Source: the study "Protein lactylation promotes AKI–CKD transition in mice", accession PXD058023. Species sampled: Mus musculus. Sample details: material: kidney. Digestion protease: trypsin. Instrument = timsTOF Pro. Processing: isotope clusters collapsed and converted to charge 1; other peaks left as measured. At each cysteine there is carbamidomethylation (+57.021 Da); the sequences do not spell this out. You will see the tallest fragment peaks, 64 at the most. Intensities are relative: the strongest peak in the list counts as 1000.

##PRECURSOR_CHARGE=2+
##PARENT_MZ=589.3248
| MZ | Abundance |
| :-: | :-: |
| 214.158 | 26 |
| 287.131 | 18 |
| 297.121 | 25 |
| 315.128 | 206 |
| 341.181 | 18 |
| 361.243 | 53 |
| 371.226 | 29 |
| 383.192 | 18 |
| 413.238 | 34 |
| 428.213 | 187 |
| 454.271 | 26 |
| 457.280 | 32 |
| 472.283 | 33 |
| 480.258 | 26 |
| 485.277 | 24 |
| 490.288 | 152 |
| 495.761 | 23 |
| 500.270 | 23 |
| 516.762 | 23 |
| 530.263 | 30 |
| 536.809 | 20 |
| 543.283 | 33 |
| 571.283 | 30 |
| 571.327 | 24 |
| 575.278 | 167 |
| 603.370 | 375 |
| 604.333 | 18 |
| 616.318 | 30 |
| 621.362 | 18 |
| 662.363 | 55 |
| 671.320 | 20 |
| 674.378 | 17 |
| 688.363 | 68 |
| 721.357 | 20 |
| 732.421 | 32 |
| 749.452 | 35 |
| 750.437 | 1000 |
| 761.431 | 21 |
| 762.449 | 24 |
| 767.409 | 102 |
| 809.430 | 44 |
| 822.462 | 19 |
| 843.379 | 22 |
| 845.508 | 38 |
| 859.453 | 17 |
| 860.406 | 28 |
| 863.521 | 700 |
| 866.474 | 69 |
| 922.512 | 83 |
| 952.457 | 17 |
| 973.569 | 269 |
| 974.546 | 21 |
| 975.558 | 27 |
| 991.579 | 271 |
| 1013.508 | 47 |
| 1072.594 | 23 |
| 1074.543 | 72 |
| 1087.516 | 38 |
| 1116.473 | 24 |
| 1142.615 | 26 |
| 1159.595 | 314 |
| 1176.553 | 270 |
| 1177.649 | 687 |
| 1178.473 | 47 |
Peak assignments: 750.437 y5, 863.521 y6, 1177.649 precursor, 603.370 y4, 315.128 b3, 428.213 b4, 575.278 b5, 490.288 y3, 688.363 b6, 845.508 y6-18, 732.421 y5-18, 297.121 b3-18, 604.333 internal FLK[hydroxyisobutyryl]E, 287.131 a3
First choice: AENLFLK[hydroxyisobutyryl]EK
Match probability: 65%
Could also be: AENLFLKEK[hydroxyisobutyryl] [20%]; another sequence or form [15%]
Same sequence; the site is what is uncertain.
Species: Mus musculus
Measured neutral mass: 1176.635 Da